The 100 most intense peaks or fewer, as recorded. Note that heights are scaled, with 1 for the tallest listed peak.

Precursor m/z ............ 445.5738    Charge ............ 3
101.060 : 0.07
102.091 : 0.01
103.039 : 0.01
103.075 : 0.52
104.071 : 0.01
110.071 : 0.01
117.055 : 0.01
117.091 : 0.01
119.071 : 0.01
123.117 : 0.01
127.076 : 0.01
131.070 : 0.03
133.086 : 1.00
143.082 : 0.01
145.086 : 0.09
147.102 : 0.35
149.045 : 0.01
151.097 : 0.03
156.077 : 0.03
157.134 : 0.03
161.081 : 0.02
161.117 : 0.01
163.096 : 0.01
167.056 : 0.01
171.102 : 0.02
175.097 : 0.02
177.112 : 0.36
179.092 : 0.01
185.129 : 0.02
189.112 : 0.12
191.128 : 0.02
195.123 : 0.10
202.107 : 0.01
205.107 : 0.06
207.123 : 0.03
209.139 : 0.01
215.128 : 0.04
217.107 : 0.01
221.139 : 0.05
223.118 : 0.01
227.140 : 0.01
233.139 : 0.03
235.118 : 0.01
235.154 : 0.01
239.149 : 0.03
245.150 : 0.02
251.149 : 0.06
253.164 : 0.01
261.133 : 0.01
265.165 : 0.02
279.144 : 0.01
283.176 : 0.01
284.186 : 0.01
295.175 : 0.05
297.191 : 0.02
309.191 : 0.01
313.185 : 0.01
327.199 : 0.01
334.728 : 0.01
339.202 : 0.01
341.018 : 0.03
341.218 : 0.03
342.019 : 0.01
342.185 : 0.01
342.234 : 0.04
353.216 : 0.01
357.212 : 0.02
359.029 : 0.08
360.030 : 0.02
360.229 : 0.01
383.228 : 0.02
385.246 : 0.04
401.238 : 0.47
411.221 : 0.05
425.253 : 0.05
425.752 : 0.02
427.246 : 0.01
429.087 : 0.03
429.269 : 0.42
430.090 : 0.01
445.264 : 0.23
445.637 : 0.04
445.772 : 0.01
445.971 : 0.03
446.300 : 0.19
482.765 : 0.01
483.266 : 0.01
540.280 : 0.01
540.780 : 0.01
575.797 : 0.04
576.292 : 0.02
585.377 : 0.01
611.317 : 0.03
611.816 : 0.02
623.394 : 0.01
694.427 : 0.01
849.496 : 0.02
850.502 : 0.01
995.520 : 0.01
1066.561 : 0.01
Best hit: LAADDPEVRVLH, 90%
PTMs: none
Error: +0.4 ppm
Matched intensity: 7%
Labelled peaks:
* 110.071 = immonium H
* 156.077 = y1
* 157.134 = a2
* 185.129 = b2
* 251.149 = y2-H2O
* 425.253 = y7^2
* 425.752 = y7^2 M+1
* 482.765 = y8^2
* 483.266 = y8^2 M+1
* 540.280 = y9^2
* 540.780 = y9^2 M+1
* 575.797 = y10^2
* 611.317 = y11^2
* 611.816 = y11^2 M+1
* 623.394 = y5
* 849.496 = y7
* 850.502 = y7 M+1
* 1066.561 = b10

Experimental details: Source species: Homo sapiens. Sample details: genotype: wild type. Keep in mind that nobody digested this sample with a protease before measuring it. Instrument | Orbitrap Exploris 480.